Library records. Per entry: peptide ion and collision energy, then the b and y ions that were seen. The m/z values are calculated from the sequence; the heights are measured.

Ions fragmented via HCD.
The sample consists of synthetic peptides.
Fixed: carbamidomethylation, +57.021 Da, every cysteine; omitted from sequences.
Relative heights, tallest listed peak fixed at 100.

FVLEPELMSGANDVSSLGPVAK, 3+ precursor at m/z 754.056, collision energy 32
- 147.113|28 y1
- 159.113|2 y3^2
- 218.150|19 y2
- 247.144|88 b2
- 360.228|22 b3
- 414.271|25 y4
- 471.293|47 y5
- 489.271|12 b4
- 584.377|20 y6
- 671.409|27 y7
- 758.441|100 y8
- 828.450|8 b7
- 857.509|28 y9
- 886.448|17 y18^2
- 972.536|12 y10
- 1086.579|15 y11
- 1214.638|5 y13
- 1301.670|10 y14
- 1432.710|11 y15

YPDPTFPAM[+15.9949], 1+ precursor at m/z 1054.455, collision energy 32
- 166.053|17 y1
- 237.090|15 y2
- 261.123|8 b2
- 334.143|100 y3
- 376.150|27 b3
- 473.203|5 b4
- 481.212|26 y4
- 574.251|15 b5
- 679.312|14 y6
- 721.319|30 b6
- 818.372|1 b7
- 889.409|4 b8
- 891.392|2 y8

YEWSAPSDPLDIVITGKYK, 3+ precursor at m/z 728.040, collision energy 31
- 147.113|2 y1
- 293.113|39 b2
- 310.176|7 y2
- 438.271|1 y3
- 479.193|6 b3
- 495.293|9 y4
- 566.225|4 b4
- 596.340|17 y5
- 623.874|16 y11^2
- 637.262|4 b5
- 681.387|8 y12^2
- 709.424|18 y6
- 724.903|4 y13^2
- 773.430|100 y14^2
- 808.493|17 y7
- 808.948|26 y15^2
- 852.464|14 y16^2
- 921.577|11 y8
- 945.504|10 y17^2
- 1036.604|11 y9
- 1149.688|3 y10
- 1246.741|31 y11
- 1261.537|1 b11
- 1361.767|4 y12
- 1448.800|6 y13
- 1545.852|6 y14

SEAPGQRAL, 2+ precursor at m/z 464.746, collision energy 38
- 132.102|1 y1
- 217.082|92 b2
- 288.119|5 b3
- 321.190|53 y6^2
- 359.240|5 y3
- 487.299|10 y4
- 544.320|70 y5
- 641.373|100 y6
- 712.410|29 y7

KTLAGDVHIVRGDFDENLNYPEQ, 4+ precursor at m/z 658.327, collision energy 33
- 147.076|90 y1
- 230.150|4 b2
- 276.119|11 y2
- 343.234|2 b3
- 373.172|100 y3
- 411.727|6 b8^2
- 414.271|3 b4
- 468.269|2 b9^2
- 536.235|9 y4
- 542.286|5 b15^3
- 585.300|10 b16^3
- 586.320|12 b6
- 623.315|29 b17^3
- 661.009|3 b18^3
- 681.878|3 b13^2
- 685.388|4 b7
- 699.024|5 b19^3
- 753.378|5 b20^3
- 755.412|3 b14^2
- 763.362|2 y6
- 812.926|9 b15^2
- 822.447|2 b8
- 877.447|17 b16^2
- 934.469|50 b17^2
- 991.010|13 b18^2
- 1048.032|24 b19^2
- 1129.564|3 b20^2

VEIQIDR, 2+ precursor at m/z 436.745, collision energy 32
- 175.119|43 y1
- 229.118|43 b2
- 290.146|8 y2
- 322.690|2 y5^2
- 403.230|26 y3
- 470.261|2 b4
- 531.289|50 y4
- 644.373|100 y5
- 773.415|40 y6

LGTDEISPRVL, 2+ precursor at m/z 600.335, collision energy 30
- 132.102|12 y1
- 171.113|21 b2
- 231.170|2 y2
- 272.160|10 b3
- 387.187|10 b4
- 387.271|3 y3
- 484.324|45 y4
- 485.254|2 b9^2
- 516.230|13 b5
- 534.788|19 b10^2
- 571.356|100 y5
- 629.314|4 b6
- 684.440|57 y6
- 716.346|1 b7
- 813.483|29 y7
- 928.510|28 y8
- 969.500|2 b9
- 1029.557|9 y9
- 1068.568|5 b10
- 1086.579|26 y10